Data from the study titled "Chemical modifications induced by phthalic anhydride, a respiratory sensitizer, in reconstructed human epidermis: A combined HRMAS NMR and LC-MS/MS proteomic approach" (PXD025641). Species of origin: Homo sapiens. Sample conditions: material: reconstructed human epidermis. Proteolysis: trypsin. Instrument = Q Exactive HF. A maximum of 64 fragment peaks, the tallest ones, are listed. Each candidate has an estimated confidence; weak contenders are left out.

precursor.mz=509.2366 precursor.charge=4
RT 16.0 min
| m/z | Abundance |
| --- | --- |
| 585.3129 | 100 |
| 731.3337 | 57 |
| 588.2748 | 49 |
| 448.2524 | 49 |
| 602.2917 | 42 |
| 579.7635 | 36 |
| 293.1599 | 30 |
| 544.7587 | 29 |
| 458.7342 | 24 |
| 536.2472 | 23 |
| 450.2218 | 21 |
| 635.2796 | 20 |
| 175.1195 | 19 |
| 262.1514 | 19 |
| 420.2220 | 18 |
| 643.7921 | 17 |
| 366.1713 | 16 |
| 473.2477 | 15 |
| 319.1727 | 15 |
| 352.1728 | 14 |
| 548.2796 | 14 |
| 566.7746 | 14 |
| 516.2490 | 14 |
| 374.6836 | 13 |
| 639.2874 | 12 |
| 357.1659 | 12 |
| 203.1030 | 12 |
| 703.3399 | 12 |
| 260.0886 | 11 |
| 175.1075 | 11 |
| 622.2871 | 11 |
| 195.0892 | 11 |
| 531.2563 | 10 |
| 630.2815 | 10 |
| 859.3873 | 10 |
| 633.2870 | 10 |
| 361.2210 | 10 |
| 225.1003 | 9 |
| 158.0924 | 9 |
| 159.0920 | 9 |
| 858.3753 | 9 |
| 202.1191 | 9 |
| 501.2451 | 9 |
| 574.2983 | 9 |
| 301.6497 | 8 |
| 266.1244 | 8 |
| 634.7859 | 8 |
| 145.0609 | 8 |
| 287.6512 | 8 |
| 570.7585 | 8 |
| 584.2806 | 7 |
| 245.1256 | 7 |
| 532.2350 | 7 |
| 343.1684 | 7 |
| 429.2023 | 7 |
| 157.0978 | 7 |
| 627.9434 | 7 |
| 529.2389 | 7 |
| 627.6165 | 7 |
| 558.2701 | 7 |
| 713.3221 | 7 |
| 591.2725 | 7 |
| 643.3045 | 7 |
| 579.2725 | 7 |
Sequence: TTRNEEQSGDSSR(cit)HSVSR - 90%
Calculated mass: 2032.9158 Da
Precursor mass error: +0.7 ppm
Bonds covered: 13 of 17
Observed mass: 2032.917 Da
Stretches of unproven order: R3-N4, S11-R13
Labelled peaks: 145.0609 (SG internal), 158.0924 (y1-NH3), 175.1075 (a2), 175.1195 (y1), 203.1030 (b2), 225.1003 (HS internal), 245.1256 (y2-NH3), 260.0886 (SGD internal), 262.1514 (y2), 293.1599 (y5²⁺), 301.6497 (b5²⁺), 357.1659 (b6-H2O²⁺), 361.2210 (y3), 366.1713 (b6²⁺), 448.2524 (y4), 450.2218 (y8-NH3²⁺), 458.7342 (y8²⁺), 473.2477 (b4), 501.2451 (TRNE internal), 516.2490 (y9²⁺), 529.2389 (RNEE internal), 536.2472 (y10-NH3²⁺), 544.7587 (y10²⁺), 574.2983 (a5), 579.2725 (y11-H2O²⁺), 579.7635 (y11-NH3²⁺), 584.2806 (b5-H2O), 585.3129 (y5), 588.2748 (y11²⁺), 602.2917 (b5), 643.3045 (y12-H2O²⁺), 643.7921 (y12-NH3²⁺), 703.3399 (a6), 713.3221 (b6-H2O), 731.3337 (b6), 859.3873 (b7)